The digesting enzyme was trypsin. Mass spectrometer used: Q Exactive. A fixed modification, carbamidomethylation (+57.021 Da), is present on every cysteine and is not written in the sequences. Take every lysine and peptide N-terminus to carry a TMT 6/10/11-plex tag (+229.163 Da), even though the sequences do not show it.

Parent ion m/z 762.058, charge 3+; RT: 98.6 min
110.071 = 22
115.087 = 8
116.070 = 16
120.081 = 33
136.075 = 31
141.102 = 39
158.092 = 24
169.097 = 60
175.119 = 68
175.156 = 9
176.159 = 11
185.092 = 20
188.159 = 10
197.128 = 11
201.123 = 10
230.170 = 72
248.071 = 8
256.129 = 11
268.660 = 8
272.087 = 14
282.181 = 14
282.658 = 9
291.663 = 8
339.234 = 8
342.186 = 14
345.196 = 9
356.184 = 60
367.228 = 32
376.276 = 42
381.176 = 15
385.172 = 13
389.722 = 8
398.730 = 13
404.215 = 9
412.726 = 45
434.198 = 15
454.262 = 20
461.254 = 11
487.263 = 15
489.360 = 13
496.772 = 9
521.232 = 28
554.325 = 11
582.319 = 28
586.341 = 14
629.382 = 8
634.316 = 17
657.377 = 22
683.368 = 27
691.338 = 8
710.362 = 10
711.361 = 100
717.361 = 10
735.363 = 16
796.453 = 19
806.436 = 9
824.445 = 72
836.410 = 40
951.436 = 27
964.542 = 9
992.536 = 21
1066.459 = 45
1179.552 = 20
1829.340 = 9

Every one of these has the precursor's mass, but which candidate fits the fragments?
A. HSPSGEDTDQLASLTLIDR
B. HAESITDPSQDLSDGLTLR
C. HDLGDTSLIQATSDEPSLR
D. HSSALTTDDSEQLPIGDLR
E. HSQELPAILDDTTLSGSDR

E
b and y ions matched in the spectrum: 3 for A, 2 for B, 2 for C, 3 for D and 20 for E.

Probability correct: 0.99
Matched peaks:
Imm-H	110.07
internal PA-CO	141.10
y1-NH3+	158.09
internal PA	169.10
y1+	175.12
internal LS	201.12
whole tag	230.17
internal LPA	282.18
b3-H2O++	282.66
b3++	291.66
a1+	339.23
b4++	356.18
b1+	367.23
b5-NH3++	404.22
b5++	412.73
y4+	434.20
b2+	454.26
b6++	461.25
b7++	496.77
y5+	521.23
a3+	554.33
b3+	582.32
y6+	634.32
a4+	683.37
b4+	711.36
y7+	735.36
a5+	796.45
b5-H2O+	806.44
b5+	824.45
y8+	836.41
y9+	951.44
a7+	964.54
b7+	992.54
y10+	1066.46
y11+	1179.55